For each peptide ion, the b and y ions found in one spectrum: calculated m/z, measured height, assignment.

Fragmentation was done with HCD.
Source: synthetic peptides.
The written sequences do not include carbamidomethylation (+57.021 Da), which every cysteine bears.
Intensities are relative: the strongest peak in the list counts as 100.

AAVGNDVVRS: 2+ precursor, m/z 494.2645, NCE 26
(106.050 1) = y1;
(143.081 25) = b2;
(242.150 17) = b3;
(262.151 13) = y2;
(299.171 6) = b4;
(345.182 3) = y6^2;
(361.219 15) = y3;
(373.693 1) = y7^2;
(413.214 2) = b5;
(423.227 71) = y8^2;
(441.743 4) = b9^2;
(458.746 8) = y9^2;
(460.288 13) = y4;
(528.241 2) = b6;
(575.315 13) = y5;
(627.310 1) = b7;
(689.358 20) = y6;
(726.378 1) = b8;
(746.379 100) = y7;
(845.448 28) = y8;
(916.485 1) = y9

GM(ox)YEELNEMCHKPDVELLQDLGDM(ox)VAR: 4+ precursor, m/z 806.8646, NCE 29
(175.119 12) = y1;
(205.064 9) = b2;
(246.156 8) = y2;
(246.634 2) = y4^2;
(332.658 4) = y6^2;
(345.224 9) = y3;
(368.127 3) = b3;
(389.200 12) = y7^2;
(492.260 13) = y4;
(510.743 5) = y9^2;
(567.285 3) = y10^2;
(607.287 17) = y5;
(664.308 100) = y6;
(777.392 29) = y7;
(795.396 5) = y14^2;
(892.419 38) = y8;
(989.903 15) = b16^2;
(1020.478 18) = y9;
(1046.445 22) = b17^2;
(1102.987 10) = b18^2;
(1133.562 5) = y10;
(1224.529 16) = b20^2

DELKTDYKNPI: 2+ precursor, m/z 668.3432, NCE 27
(132.102 1) = y1;
(229.155 100) = y2;
(245.077 16) = b2;
(343.198 15) = y3;
(358.161 5) = b3;
(471.293 2) = y4;
(486.256 2) = b4;
(489.766 6) = y8^2;
(497.248 2) = b8^2;
(546.308 12) = y9^2;
(554.269 8) = b9^2;
(587.304 4) = b5;
(602.796 9) = b10^2;
(610.830 4) = y10^2;
(634.356 5) = y5;
(702.330 10) = b6;
(749.383 3) = y6;
(850.430 8) = y7;
(865.394 6) = b7;
(978.525 5) = y8;
(993.489 14) = b8;
(1107.532 20) = b9

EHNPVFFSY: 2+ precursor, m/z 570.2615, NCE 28
(182.081 77) = y1;
(267.109 17) = b2;
(269.113 100) = y2;
(289.140 2) = b5^2;
(362.674 4) = b6^2;
(381.152 32) = b3;
(416.182 11) = y3;
(436.208 2) = b7^2;
(478.204 3) = b4;
(479.725 4) = b8^2;
(563.250 3) = y4;
(577.273 35) = b5;
(724.341 58) = b6;
(759.371 1) = y6;
(871.410 58) = b7;
(958.442 23) = b8

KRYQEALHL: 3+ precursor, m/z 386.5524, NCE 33
(132.102 33) = y1;
(224.637 21) = b3^2;
(269.161 100) = y2;
(285.203 5) = b2;
(353.188 4) = b5^2;
(382.245 16) = y3;
(388.706 22) = b6^2;
(445.248 3) = b7^2;
(448.267 17) = b3;
(453.282 18) = y4;
(515.277 14) = y8^2;
(576.325 7) = b4;
(582.325 8) = y5;
(705.368 13) = b5;
(776.405 34) = b6;
(889.489 19) = b7

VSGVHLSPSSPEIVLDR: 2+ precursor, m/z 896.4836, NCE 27
(175.119 13) = y1;
(244.129 2) = b3;
(343.198 2) = b4;
(403.230 5) = y3;
(480.257 40) = b5;
(502.298 5) = y4;
(593.341 75) = b6;
(615.382 2) = y5;
(680.373 64) = b7;
(725.388 60) = y13^2;
(774.923 5) = y14^2;
(803.433 13) = y15^2;
(841.478 10) = y7;
(846.949 8) = y16^2;
(864.457 2) = b9;
(928.510 5) = y8;
(951.489 5) = b10;
(1015.542 4) = y9;
(1112.595 98) = y10;
(1177.585 2) = b12;
(1199.627 100) = y11;
(1290.669 5) = b13;
(1312.711 33) = y12;
(1389.737 2) = b14;
(1449.770 9) = y13;
(1617.848 5) = b16

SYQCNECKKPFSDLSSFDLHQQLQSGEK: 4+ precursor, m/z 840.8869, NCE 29
(147.113 18) = y1;
(251.103 31) = b2;
(276.155 5) = y2;
(333.177 11) = y3;
(379.161 18) = b3;
(420.209 28) = y4;
(527.767 47) = y9^2;
(539.192 7) = b4;
(548.267 16) = y5;
(584.309 100) = y10^2;
(599.753 5) = b9^2;
(641.823 8) = y11^2;
(661.352 19) = y6;
(715.357 9) = y12^2;
(721.683 27) = y19^3;
(721.813 6) = b11^2;
(731.979 3) = b18^3;
(758.873 13) = y13^2;
(764.382 15) = y20^3;
(782.277 6) = b6;
(789.410 38) = y7;
(802.389 31) = y14^2;
(815.360 11) = b20^3;
(822.843 15) = b13^2;
(858.046 6) = b21^3;
(858.931 16) = y15^2;
(860.423 9) = y22^3;
(879.385 7) = b14^2;
(900.732 7) = b22^3;
(903.438 6) = y23^3;
(916.445 15) = y16^2;
(917.469 54) = y8;
(938.427 5) = b23^3;
(941.452 12) = y24^3;
(959.961 27) = y17^2;
(994.796 32) = y25^3;
(1033.495 19) = y18^2;
(1037.482 20) = y26^3;
(1054.528 23) = y9;
(1070.403 5) = b8;
(1082.021 52) = y19^2;
(1097.464 54) = b18^2;
(1154.006 9) = b19^2;
(1167.612 9) = y10;
(1198.498 16) = b9;
(1429.707 5) = y12;
(1603.771 5) = y14

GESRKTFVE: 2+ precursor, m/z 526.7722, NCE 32
(148.060 82) = y1;
(187.071 35) = b2;
(247.129 61) = y2;
(330.177 6) = b6^2;
(390.224 34) = y6^2;
(403.711 58) = b7^2;
(433.740 75) = y7^2;
(453.246 99) = b8^2;
(558.299 37) = b5;
(623.340 8) = y5;
(659.347 52) = b6;
(779.441 14) = y6;
(806.416 100) = b7;
(866.473 25) = y7;
(905.484 33) = b8

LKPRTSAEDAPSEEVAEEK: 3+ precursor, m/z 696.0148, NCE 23
(147.113 2) = y1;
(242.186 17) = b2;
(276.155 4) = y2;
(377.732 1) = b7^2;
(405.198 3) = y3;
(442.253 5) = b8^2;
(476.235 4) = y4;
(499.767 12) = b9^2;
(509.240 74) = y9^2;
(535.285 45) = b10^2;
(544.759 7) = y10^2;
(575.304 3) = y5;
(583.812 6) = b11^2;
(627.328 3) = b12^2;
(691.849 4) = b13^2;
(704.346 6) = y6;
(754.457 1) = b7;
(756.370 3) = b14^2;
(796.352 1) = y15^2;
(805.905 3) = b15^2;
(833.389 6) = y7;
(841.423 3) = b16^2;
(883.500 3) = b8;
(905.945 6) = b17^2;
(920.421 12) = y8;
(922.929 100) = y17^2;
(970.466 2) = b18^2;
(998.527 8) = b9;
(1017.474 43) = y9;
(1069.564 34) = b10;
(1088.511 5) = y10;
(1203.538 3) = y11